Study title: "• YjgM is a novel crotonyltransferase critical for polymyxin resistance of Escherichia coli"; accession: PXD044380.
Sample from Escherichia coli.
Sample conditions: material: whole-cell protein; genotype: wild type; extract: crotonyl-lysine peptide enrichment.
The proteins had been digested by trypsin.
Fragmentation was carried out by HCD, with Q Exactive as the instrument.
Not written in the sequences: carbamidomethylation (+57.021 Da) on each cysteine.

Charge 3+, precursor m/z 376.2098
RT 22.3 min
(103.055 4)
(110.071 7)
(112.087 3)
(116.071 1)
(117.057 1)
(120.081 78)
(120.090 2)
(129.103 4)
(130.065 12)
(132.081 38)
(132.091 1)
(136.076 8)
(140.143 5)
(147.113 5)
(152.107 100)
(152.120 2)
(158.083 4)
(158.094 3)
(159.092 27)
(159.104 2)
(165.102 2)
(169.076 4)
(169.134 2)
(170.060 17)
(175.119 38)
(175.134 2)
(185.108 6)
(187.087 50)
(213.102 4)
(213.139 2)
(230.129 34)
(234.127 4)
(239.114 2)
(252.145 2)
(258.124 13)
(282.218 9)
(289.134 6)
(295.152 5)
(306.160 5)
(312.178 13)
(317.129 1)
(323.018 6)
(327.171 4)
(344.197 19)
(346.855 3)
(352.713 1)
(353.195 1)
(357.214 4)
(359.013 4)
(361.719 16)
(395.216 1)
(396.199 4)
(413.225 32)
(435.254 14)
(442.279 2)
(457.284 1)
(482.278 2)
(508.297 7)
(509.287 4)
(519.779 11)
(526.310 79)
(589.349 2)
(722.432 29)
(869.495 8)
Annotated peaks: 175.12 (y1 +R); 312.18 (y2 +H); 413.23 (y3 +T); 526.31 (y4 +L); 722.43 (y5 +K[+68.0262]); 361.72 (y5^2); 869.50 (y6 +F); 435.25 (y6^2); 258.12 (b2 +AW); 158.09 (y1-17); 295.15 (y2-17); 395.22 (y3-18); 396.20 (y3-17); 508.30 (y4-18); 509.29 (y4-17); 352.71 (y5-18^2); 519.78 (y7-17^2); 230.13 (a2); 239.11 (int. TH); 344.20 (int. FK[+68.0262]); 457.28 (int. FK[+68.0262]L); 110.07 (imm H); 112.09 (imm R-17); 120.08 (imm F); 159.09 (imm W)
Assignment: AWFK[+68.0262]LTHR
Estimated confidence: high
Other contenders: none
Molecular formula: C55H79N15O11
Precursor error: -0.7 ppm
Bonds covered: 6 of 7
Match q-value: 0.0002
Neutral mass: 1125.608 Da